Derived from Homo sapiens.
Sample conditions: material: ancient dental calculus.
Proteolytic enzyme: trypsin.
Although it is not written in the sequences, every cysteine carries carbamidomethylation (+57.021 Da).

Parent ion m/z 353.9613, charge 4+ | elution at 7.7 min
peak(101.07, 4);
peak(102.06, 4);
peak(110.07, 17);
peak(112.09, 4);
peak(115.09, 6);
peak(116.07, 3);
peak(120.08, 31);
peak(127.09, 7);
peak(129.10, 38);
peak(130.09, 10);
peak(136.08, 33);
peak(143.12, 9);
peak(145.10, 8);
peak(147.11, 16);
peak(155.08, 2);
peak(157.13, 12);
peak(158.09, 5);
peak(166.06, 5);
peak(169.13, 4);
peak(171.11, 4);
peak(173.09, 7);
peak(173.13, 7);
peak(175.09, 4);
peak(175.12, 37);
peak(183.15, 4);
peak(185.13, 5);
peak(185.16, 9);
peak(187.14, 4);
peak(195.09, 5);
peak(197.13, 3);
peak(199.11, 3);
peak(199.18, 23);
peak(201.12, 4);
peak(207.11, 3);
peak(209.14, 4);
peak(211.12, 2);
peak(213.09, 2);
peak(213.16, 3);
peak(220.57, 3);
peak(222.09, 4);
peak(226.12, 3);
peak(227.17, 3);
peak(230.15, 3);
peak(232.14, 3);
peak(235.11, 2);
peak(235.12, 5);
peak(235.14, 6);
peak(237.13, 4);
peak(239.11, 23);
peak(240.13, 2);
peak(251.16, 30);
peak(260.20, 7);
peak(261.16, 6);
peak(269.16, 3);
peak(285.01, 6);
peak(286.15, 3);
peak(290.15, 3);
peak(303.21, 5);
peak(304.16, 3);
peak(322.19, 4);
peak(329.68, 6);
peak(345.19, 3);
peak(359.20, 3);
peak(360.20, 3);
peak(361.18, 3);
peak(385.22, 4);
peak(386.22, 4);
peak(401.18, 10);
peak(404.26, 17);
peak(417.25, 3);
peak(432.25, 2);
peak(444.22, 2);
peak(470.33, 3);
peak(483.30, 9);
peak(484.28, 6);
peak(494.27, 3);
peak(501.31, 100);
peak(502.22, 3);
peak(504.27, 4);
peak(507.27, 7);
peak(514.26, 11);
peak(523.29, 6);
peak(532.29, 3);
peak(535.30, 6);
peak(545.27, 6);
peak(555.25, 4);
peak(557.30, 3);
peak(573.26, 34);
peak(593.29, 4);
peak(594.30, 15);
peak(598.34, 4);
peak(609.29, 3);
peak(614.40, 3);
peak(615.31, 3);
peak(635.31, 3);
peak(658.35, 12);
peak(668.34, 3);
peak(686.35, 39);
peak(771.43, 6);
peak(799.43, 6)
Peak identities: -
ID: no peptide assigned